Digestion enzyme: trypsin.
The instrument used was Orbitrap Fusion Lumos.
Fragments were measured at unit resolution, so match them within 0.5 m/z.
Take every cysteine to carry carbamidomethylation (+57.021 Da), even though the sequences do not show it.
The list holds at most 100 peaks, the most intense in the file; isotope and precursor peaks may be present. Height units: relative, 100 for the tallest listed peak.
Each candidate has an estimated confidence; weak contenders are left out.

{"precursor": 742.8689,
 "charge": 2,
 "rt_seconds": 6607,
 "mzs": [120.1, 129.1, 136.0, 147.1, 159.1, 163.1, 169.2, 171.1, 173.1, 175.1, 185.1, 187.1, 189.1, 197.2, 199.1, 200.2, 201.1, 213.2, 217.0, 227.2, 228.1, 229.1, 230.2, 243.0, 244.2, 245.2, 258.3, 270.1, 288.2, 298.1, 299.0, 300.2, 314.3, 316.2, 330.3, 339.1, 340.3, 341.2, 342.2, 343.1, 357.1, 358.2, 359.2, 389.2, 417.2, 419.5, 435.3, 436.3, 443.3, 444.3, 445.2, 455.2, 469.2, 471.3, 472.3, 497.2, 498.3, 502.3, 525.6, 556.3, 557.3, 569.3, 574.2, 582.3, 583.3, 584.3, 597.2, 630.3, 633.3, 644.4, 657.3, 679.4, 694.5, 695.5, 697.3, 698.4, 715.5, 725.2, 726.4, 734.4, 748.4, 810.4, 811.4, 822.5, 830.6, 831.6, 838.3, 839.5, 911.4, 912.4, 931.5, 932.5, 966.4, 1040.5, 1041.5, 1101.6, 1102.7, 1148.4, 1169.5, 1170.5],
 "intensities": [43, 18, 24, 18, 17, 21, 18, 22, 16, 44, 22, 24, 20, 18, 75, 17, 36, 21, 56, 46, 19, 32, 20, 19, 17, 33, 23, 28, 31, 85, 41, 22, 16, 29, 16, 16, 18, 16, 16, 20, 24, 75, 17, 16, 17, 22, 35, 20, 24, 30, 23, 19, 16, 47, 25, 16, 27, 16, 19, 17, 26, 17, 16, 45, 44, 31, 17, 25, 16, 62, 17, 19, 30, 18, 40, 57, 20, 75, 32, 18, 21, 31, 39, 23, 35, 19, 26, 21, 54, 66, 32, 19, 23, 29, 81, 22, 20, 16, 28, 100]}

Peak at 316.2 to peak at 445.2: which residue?
The distance between the peaks is 129.0, which fits the residue mass of glutamate (E), 129.0.

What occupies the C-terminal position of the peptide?
The residue is arginine (R).

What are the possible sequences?
DTVEETLDFFLR, 99%

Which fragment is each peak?
120.1 [immonium F], 175.1 [y(1)], 199.1 [b(2)-H2O], 217.0 [b(2)], 270.1 [y(2)-H2O], 288.2 [y(2)], 298.1 [b(3)-H2O], 316.2 [b(3)], 417.2 [a(4) or y(3)-H2O], 435.3 [y(3)], 445.2 [b(4)], 574.2 [b(5)], 582.3 [y(4)], 657.3 [b(6)-H2O], 697.3 [y(5)], 810.4 [y(6)], 911.4 [y(7)], 1040.5 [y(8)], 1169.5 [y(9)]

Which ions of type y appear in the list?
y1, y2, y3, y4, y5, y6, y7, y8 and y9.

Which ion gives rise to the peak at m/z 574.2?
m/z 574.2 = b(5); the first 5 residues (DTVEE), charge 1+.

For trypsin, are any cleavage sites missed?
There are none.